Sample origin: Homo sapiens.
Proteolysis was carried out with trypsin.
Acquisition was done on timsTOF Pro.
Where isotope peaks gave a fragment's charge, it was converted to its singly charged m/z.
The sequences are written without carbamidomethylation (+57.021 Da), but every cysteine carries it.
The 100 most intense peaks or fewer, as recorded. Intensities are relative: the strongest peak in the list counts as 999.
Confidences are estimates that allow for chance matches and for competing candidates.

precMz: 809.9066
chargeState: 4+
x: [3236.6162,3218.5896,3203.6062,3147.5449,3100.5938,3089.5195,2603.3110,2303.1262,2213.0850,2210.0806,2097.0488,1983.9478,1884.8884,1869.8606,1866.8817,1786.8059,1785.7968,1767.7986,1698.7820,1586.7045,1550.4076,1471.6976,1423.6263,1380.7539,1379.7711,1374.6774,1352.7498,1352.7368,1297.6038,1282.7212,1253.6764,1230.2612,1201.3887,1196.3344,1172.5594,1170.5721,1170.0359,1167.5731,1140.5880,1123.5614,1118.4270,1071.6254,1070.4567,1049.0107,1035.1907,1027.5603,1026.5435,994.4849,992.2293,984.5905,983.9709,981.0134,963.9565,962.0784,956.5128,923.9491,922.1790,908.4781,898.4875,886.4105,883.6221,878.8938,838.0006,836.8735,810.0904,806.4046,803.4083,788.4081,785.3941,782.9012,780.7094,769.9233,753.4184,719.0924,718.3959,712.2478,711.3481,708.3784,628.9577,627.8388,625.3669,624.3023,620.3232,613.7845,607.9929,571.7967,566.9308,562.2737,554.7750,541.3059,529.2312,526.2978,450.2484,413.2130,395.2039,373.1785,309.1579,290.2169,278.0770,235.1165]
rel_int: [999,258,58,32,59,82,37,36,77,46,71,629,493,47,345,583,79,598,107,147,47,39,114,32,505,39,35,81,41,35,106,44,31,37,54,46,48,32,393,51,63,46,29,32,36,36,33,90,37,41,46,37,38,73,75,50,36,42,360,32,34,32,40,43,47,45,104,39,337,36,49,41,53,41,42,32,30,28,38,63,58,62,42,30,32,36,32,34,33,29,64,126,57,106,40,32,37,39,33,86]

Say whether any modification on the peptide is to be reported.
No, there is none to report.

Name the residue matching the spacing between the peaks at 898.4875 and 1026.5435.
The spacing of 128.0560 matches glutamine (Q), whose residue mass is 128.0586.

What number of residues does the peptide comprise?
27 residues long.

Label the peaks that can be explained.
y(3) +HEK at 413.2130, y(4) +L at 526.2978, y(5) +V at 625.3669, y(6) +C at 785.3941, y(7) +L at 898.4875, y(8) +Q at 1026.5435, y(9) +N at 1140.5880, y(10) +L at 1253.6764, y(11) +V at 1352.7368, y(13)^2+ +SV at 769.9233, b(2) +HP at 235.1165, b(13)^3+ at 529.2312, b(14) +L at 1698.7820, b(14)^3+ at 566.9308, b(15) +S at 1785.7968, b(16) +V at 1884.8884, b(16)^3+ at 628.9577, b(17) +V at 1983.9478, b(18) +L at 2097.0488, b(18)^2+ at 1049.0107, y(3)-H2O at 395.2039, y(9)-NH3 at 1123.5614, y(9)-NH3^2+ at 562.2737, y(16)-H2O^2+ at 956.5128, b(15)-H2O at 1767.7986, b(16)-H2O at 1866.8817, b(17)-NH3^2+ at 983.9709, b(22)-H2O^2+ at 1297.6038, prec at 3236.6162

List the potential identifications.
HPEAKRMPCAEDYLSVVLNQLCVLHEK, firm

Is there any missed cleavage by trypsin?
missed=2; after K5 and R6.

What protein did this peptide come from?
Albumin (ALB, P02768), residues 464 to 490.

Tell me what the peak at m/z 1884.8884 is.
m/z 1884.8884 = b(16); the first 16 residues (HPEAKRMPCAEDYLSV), charge 1+.

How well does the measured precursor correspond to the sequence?
The mass error is +1.0 ppm, as the calculated m/z is 809.9058.